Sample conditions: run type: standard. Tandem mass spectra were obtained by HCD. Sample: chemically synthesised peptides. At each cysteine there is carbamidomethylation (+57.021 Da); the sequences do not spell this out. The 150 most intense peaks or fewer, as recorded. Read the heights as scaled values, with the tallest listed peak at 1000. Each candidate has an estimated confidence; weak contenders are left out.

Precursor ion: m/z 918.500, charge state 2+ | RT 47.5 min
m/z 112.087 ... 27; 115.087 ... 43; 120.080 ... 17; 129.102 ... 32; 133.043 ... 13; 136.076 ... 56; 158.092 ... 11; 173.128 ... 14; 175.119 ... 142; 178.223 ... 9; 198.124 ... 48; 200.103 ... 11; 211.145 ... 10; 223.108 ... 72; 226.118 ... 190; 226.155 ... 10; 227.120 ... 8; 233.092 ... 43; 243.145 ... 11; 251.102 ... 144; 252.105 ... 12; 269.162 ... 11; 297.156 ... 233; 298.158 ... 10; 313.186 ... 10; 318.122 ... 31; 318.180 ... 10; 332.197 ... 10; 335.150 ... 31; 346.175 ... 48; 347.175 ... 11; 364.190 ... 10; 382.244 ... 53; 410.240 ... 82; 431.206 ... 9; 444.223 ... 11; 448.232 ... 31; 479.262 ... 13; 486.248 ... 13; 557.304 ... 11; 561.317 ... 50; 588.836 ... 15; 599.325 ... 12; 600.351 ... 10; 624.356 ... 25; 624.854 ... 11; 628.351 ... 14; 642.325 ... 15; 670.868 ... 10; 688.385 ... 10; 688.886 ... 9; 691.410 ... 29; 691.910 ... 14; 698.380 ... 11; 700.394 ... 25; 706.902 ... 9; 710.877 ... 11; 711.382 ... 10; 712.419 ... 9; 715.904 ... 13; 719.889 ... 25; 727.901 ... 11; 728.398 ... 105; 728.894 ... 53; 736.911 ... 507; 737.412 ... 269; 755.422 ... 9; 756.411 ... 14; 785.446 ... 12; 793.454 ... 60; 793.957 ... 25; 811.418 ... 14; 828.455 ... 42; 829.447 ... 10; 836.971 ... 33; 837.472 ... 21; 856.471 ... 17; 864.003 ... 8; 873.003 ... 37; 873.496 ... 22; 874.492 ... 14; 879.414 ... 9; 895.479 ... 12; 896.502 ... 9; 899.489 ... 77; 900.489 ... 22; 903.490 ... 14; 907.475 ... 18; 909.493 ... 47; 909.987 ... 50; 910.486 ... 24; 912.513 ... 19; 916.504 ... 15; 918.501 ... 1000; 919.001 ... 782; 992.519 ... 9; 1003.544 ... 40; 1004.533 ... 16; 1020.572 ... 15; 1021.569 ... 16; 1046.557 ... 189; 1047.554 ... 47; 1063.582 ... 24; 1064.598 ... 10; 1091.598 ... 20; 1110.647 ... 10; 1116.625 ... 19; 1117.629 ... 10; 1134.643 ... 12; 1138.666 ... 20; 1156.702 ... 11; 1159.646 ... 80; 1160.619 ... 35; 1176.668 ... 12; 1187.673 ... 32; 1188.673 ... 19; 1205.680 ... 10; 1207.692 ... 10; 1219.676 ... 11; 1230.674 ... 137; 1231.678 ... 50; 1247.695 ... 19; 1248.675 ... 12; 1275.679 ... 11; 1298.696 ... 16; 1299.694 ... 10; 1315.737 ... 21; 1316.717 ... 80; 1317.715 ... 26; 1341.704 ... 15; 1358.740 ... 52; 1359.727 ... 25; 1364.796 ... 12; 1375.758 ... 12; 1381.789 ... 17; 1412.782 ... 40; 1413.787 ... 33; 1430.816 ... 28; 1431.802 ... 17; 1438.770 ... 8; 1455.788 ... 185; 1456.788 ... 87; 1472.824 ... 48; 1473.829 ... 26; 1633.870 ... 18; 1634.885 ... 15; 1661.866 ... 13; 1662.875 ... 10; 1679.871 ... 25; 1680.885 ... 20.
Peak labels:
y1 +R	175.119
y2 +C	335.150
y3 +L	448.232
y4 +I	561.317
y7 +AQR	916.504
y8 +F	1063.582
y9 +I	1176.668
y9 2+	588.836
y10 +A	1247.695
y10 2+	624.356
y11 +Q	1375.758
y11 2+	688.385
y12 +P	1472.824
y12 2+	736.911
y13 2+ +I	793.454
y14 2+ +S	836.971
b2 +YS	251.102
b3 +I	364.190
b11	1275.679
b14 +ILC	1661.866
y1-NH3	158.092
y2-NH3	318.122
y3-NH3	431.206
y5-NH3	700.394
y6-NH3	828.455
y7-NH3	899.489
y8-NH3	1046.557
y9-NH3	1159.646
y10-NH3	1230.674
y11-NH3	1358.740
y12-NH3	1455.788
y12-NH3 2+	728.398
b2-H2O	233.092
b3-H2O	346.175
b6-H2O	642.325
a2	223.108
precursor-H2O 2+	909.493
precursor 2+	918.501
internal PQ-CO	198.124
internal QA	200.103
internal IP	211.145
internal PQ	226.118
internal PQA	297.156
internal QAI	313.186
internal AIF	332.197
internal IPQA	410.240
internal PQAIF	557.304
immonium R-NH3	112.087
immonium F	120.080
immonium C(cam)	133.043
immonium Y	136.076
internal PQ iso1	227.120
b2 iso1	252.105
internal PQA iso1	298.158
y10 2+ iso1	624.854
y11 2+ iso1	688.886
y12-NH3 2+ iso1	728.894
y12 2+ iso1	737.412
y13 2+ iso1	793.957
y14 2+ iso1	837.472
y7-NH3 iso1	900.489
precursor-H2O 2+ iso1	909.987
precursor-H2O 2+ iso2	910.486
precursor 2+ iso1	919.001
y8-NH3 iso1	1047.554
y10-NH3 iso1	1231.678
y12-NH3 iso1	1456.788
y12 iso1	1473.829
b14 iso1	1662.875
Peptide call: YSIPQAIFAQRILCR
Confidence: 99%
Chemical formula: C83H134N24O21S; Theoretical neutral mass: 1834.9876 Da; Intensity explained: 80%; Measured neutral mass: 1834.985 Da; Order not fixed by the main ion series: A9-R11